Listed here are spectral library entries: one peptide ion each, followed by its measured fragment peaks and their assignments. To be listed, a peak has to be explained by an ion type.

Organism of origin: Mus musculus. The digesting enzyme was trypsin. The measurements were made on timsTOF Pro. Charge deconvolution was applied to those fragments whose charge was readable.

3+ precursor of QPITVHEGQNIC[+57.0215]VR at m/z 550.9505
338.181 143 internal-TVH
434.216 737 y3
521.306 578 b5-H2O
547.301 462 y4
658.366 435 b6-H2O
661.344 878 y5
789.398 252 y6
846.422 609 y7
958.431 158 y8-NH3
975.469 447 y8
1086.542 397 b10-H2O
1087.514 320 b10-NH3
1095.494 496 y9-NH3
1112.525 999 y9
1194.571 229 y10-NH3
1200.619 146 b11-NH3
1211.589 294 y10
1295.614 263 y11-NH3
1312.646 615 y11
1408.707 269 y12-NH3
1425.728 351 y12
Confidence: confident